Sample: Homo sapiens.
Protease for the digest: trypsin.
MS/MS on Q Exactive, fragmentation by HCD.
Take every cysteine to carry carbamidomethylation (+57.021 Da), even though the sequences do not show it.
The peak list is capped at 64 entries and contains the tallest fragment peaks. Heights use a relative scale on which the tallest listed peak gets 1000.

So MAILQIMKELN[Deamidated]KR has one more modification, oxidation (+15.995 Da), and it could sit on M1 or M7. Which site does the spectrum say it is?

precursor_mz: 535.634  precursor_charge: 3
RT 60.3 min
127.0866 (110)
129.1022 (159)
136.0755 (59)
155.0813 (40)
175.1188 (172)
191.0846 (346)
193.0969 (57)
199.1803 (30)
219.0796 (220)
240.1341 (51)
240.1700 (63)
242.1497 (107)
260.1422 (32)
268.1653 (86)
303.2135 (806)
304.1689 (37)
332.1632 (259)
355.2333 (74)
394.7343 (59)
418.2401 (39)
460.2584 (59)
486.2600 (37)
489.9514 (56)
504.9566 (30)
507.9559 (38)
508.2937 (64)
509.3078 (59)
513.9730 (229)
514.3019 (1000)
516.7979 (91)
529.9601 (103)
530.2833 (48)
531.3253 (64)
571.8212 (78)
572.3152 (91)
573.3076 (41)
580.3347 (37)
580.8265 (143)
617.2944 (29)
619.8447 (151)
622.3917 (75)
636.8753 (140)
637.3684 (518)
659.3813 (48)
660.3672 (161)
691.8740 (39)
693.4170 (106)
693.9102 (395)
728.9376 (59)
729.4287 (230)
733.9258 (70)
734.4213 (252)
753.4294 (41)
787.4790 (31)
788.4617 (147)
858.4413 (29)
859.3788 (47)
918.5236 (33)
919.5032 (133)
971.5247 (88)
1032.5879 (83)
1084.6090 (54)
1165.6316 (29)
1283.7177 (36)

Position of the modification: M1. Written out: M[Oxidation]AILQIMKELN[Deamidated]KR. The observation of b3 at 332.1632, y10^2 at 637.3684 and y11^2 at 693.9102 is consistent with M1 and inconsistent with M7.

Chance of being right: 99%
Fragment annotation: 155.0813 b2-CH4SO | 175.1188 y1 | 191.0846 a2 | 219.0796 b2 | 242.1497 internal LQ | 260.1422 internal MK | 268.1653 b3-CH4SO | 303.2135 y2 | 304.1689 a3 | 332.1632 b3 | 355.2333 internal ILQ | 394.7343 y6^2 | 418.2401 y3 | 460.2584 y7^2 | 509.3078 b5-CH4SO | 514.3019 y4-NH3 | 516.7979 y8^2 | 529.9601 prec-NH3^3 | 531.3253 y4 | 571.8212 y9-H2O^2 | 572.3152 y9-NH3^2 | 573.3076 b5 | 580.8265 y9^2 | 622.3917 b6-CH4SO | 637.3684 y10^2 | 660.3672 y5 | 693.9102 y11^2 | 729.4287 y12^2 | 753.4294 b7-CH4SO | 788.4617 y6 | 919.5032 y7 | 1032.5879 y8